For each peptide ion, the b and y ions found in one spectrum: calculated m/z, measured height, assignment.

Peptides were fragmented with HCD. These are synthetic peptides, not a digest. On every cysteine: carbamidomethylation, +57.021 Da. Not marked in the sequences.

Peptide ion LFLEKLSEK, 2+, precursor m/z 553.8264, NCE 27
147.113;16% "y1",
261.160;84% "b2",
363.187;12% "y3",
374.244;8% "b3",
423.750;56% "y7^2+",
476.271;12% "y4",
497.284;92% "y8^2+",
503.286;8% "b4",
604.366;20% "y5",
733.409;40% "y6",
744.465;4% "b6",
846.493;100% "y7",
960.540;4% "b8",
993.562;16% "y8"

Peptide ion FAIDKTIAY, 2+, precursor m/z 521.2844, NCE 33
182.081;100% "y1",
219.113;89% "b2",
253.118;41% "y2",
332.197;5% "b3",
366.202;2% "y3",
412.232;3% "y7^2+",
447.224;7% "b4",
467.250;4% "y4",
575.319;5% "b5",
595.345;9% "y5",
676.366;13% "b6",
710.372;23% "y6",
789.451;5% "b7",
823.456;25% "y7",
860.488;6% "b8",
894.493;9% "y8"

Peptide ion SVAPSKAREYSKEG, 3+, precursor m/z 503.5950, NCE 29
187.108;44% "b2",
205.082;1% "y2",
258.145;10% "b3",
333.177;2% "y3",
420.209;2% "y4",
442.230;7% "b5",
534.278;4% "y9^2+",
577.794;10% "y10^2+",
588.804;9% "b11^2+",
626.320;79% "y11^2+",
661.839;100% "y12^2+",
711.373;1% "y13^2+",
939.453;3% "y8"

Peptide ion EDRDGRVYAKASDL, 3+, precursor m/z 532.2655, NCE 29
132.102;11% "y1",
247.129;11% "y2",
516.205;67% "b4",
540.296;100% "y10^2+",
595.799;22% "b10^2+",
631.318;22% "b11^2+",
674.834;22% "b12^2+",
732.347;33% "b13^2+"

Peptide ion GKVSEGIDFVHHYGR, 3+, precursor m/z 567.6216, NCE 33
175.119;12% "y1",
186.124;92% "b2",
232.140;22% "y2",
266.635;9% "y4^2+",
285.192;35% "b3",
335.164;30% "y5^2+",
372.224;2% "b4",
384.699;3% "y6^2+",
395.204;50% "y3",
458.233;24% "y7^2+",
501.267;3% "b5",
515.746;15% "y8^2+",
532.263;90% "y4",
558.288;9% "b6",
572.288;10% "y9^2+",
600.799;45% "y10^2+",
665.320;22% "y11^2+",
669.322;100% "y5",
708.836;90% "y12^2+",
758.371;42% "y13^2+",
768.390;34% "y6",
786.399;8% "b8",
915.458;34% "y7",
933.468;4% "b9",
1030.485;51% "y8",
1143.569;3% "y9",
1200.591;12% "y10"

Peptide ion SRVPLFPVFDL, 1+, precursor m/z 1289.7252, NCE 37
244.140;100% "b2",
343.209;26% "b3",
440.262;10% "b4",
553.346;24% "b5",
590.318;37% "y5",
700.414;17% "b6",
737.387;13% "y6",
1158.631;78% "b10"

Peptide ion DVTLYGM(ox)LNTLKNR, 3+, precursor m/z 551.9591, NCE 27
175.119;2% "y1",
215.103;25% "b2",
289.162;4% "y2",
316.150;17% "b3",
373.219;1% "y6^2+",
417.257;3% "y3",
429.234;3% "b4",
429.761;1% "y7^2+",
503.279;4% "y8^2+",
530.341;3% "y4",
531.790;42% "y9^2+",
613.322;100% "y10^2+",
631.389;3% "y5",
669.864;30% "y11^2+",
720.387;73% "y12^2+",
745.432;5% "y6",
858.516;3% "y7",
1062.572;4% "y9",
1225.636;2% "y10"

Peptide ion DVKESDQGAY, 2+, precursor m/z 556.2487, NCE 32
182.081;100% "y1",
215.103;12% "b2",
253.118;15% "y2",
310.140;2% "y3",
337.653;2% "b6^2+",
343.198;2% "b3",
401.682;7% "b7^2+",
430.193;8% "b8^2+",
472.240;6% "b4",
559.272;7% "b5",
674.299;14% "b6",
802.358;5% "b7",
859.379;20% "b8",
897.395;15% "y8",
930.416;9% "b9"

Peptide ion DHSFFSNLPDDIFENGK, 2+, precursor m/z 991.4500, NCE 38
147.113;5% "y1",
204.134;15% "y2",
253.093;100% "b2",
318.177;21% "y3",
340.125;41% "b3",
447.220;13% "y4",
487.194;11% "b4",
594.288;22% "y5",
634.262;11% "b5",
707.372;7% "y6",
721.294;4% "b6",
822.399;6% "y7",
835.337;8% "b7",
937.426;2% "y8",
948.421;11% "b8",
1034.479;19% "y9",
1147.563;2% "y10",
1261.606;1% "y11",
1275.528;3% "b11",
1348.638;2% "y12"

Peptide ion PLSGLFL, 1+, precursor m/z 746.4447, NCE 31
211.144;59% "b2",
279.170;48% "y2",
298.176;60% "b3",
355.198;100% "b4",
468.282;99% "b5",
615.350;48% "b6"

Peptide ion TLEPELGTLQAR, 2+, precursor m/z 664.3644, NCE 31
175.119;9% "y1",
215.139;54% "b2",
246.156;5% "y2",
344.182;10% "b3",
374.215;6% "y3",
379.730;1% "y7^2+",
441.234;2% "b4",
444.251;2% "y8^2+",
487.299;7% "y4",
492.777;54% "y9^2+",
588.346;8% "y5",
645.368;45% "y6",
683.361;3% "b6",
758.452;35% "y7",
887.495;14% "y8",
984.547;100% "y9",
1113.590;17% "y10"

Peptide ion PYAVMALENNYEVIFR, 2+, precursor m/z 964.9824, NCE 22
175.119;17% "y1",
322.187;50% "y2",
332.160;50% "b3",
431.229;83% "b4",
435.271;50% "y3",
534.340;17% "y4",
562.269;67% "b5",
633.307;83% "b6",
663.382;17% "y5",
746.391;83% "b7",
826.446;17% "y6",
875.433;50% "b8",
940.489;17% "y7",
1054.532;67% "y8",
1183.574;100% "y9",
1296.658;67% "y10",
1367.695;67% "y11",
1498.736;50% "y12"

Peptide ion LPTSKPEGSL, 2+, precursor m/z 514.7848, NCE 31
132.102;7% "y1",
211.144;8% "b2",
219.134;4% "y2",
312.192;1% "b3",
409.716;1% "y8^2+",
449.237;10% "b9^2+",
458.243;100% "y9^2+",
502.251;31% "y5",
527.319;2% "b5",
630.346;6% "y6",
717.378;25% "y7",
810.436;2% "b8",
818.425;45% "y8",
897.468;4% "b9",
915.478;19% "y9"

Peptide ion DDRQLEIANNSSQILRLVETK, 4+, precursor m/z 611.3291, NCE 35
147.113;33% "y1",
231.061;4% "b2",
248.160;58% "y2",
258.114;5% "b4^2+",
314.656;5% "b5^2+",
373.232;2% "y6^2+",
377.203;12% "y3",
379.177;23% "b6^2+",
387.162;12% "b3",
429.774;3% "y7^2+",
435.719;6% "b7^2+",
471.238;2% "b8^2+",
476.271;6% "y4",
486.316;4% "y8^2+",
515.221;26% "b4",
550.345;6% "y9^2+",
585.281;2% "b10^2+",
589.356;5% "y5",
593.861;22% "y10^2+",
605.671;1% "y16^3+",
628.305;30% "b5",
637.377;33% "y11^2+",
694.399;31% "y12^2+",
732.385;1% "b19^3+",
745.457;7% "y6",
751.420;47% "y13^2+",
757.348;100% "b6",
786.939;34% "y14^2+",
843.481;11% "y15^2+",
858.541;5% "y7",
870.432;22% "b7",
908.002;1% "y16^2+",
941.469;9% "b8",
971.625;4% "y8",
1055.512;3% "b9",
1099.683;3% "y9",
1186.715;2% "y10"